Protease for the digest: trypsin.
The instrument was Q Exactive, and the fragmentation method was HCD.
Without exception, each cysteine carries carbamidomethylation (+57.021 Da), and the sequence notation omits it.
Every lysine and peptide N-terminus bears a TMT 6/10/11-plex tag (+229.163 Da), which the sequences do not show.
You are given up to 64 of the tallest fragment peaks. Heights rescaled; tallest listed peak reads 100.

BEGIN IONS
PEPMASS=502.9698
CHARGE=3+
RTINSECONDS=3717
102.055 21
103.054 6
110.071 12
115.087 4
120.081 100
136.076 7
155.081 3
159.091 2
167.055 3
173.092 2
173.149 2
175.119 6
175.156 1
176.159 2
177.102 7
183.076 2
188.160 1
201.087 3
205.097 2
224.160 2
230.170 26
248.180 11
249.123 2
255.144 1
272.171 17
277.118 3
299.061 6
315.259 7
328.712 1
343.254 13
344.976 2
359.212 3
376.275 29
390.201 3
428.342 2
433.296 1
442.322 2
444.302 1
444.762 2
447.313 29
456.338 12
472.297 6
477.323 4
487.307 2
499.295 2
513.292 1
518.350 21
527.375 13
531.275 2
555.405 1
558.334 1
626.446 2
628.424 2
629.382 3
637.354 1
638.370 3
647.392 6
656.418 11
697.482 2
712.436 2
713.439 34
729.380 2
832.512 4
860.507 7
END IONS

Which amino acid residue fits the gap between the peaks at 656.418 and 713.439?
Gap: 57.021 | Match: glycine (G) | Residue mass: 57.021

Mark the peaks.
m/z 102.055: imm(E)
m/z 120.081: imm(F)
m/z 173.092: internal AE-CO
m/z 177.102: internal GF-CO
m/z 183.076: internal AE-H2O
m/z 201.087: internal AE
m/z 205.097: internal GF
m/z 224.160: y2++
m/z 230.170: tag ion
m/z 249.123: internal FE-CO
m/z 277.118: internal FE
m/z 315.259: a1
m/z 343.254: b1
m/z 376.275: y1
m/z 428.342: a2
m/z 447.313: y2
m/z 456.338: b2
m/z 518.350: y3
m/z 527.375: b3
m/z 628.424: a4
m/z 629.382: y4-H2O
m/z 647.392: y4
m/z 656.418: b4
m/z 713.439: b5
m/z 832.512: a6
m/z 860.507: b6

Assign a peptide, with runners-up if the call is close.
IIAEGFEAAK (high)

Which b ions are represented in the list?
b1, b2, b3, b4, b5 and b6.

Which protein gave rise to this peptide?
Chaperonin containing TCP1, subunit 6A (zeta 1) (CCT6B, A0A669EN66), residues 161 to 170.

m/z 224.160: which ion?
Ion: y2++. m/z: 224.160. Corresponds to the last 2 residues (AK), charge 2+.

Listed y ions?
y1, y2, y3 and y4.